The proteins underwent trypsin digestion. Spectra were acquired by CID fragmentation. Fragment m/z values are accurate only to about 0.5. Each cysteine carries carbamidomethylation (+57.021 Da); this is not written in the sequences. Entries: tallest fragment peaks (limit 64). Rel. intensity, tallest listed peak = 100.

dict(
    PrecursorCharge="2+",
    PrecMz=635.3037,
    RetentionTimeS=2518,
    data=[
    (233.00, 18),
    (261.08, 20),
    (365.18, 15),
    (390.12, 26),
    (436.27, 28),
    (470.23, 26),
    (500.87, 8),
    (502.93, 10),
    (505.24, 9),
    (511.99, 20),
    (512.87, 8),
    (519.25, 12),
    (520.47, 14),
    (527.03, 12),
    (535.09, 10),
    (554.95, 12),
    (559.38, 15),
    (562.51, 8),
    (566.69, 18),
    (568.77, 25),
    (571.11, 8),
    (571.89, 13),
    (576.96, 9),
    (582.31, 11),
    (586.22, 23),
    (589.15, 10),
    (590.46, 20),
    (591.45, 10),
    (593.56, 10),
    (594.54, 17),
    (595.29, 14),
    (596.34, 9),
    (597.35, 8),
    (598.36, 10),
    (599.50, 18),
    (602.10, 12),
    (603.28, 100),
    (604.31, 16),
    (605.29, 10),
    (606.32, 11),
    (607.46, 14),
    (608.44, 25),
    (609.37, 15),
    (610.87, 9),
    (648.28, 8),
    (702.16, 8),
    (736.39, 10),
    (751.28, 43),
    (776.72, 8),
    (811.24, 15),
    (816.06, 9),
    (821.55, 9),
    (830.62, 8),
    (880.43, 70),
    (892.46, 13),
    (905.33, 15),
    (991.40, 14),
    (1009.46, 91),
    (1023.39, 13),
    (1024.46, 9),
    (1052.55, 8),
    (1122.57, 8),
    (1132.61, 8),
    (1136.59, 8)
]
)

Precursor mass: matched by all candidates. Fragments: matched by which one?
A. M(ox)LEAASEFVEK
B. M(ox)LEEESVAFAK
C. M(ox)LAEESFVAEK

Choice B (M(ox)LEEESVAFAK).

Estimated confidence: high, 99%
Labelled peaks: 233.00 a2, 261.08 b2, 365.18 y3, 390.12 b3, 436.27 y4, 505.24 y9²⁺, 519.25 b4, 648.28 b5, 751.28 y7, 880.43 y8, 905.33 b8, 991.40 y9-H2O, 1009.46 y9, 1052.55 b9, 1122.57 y10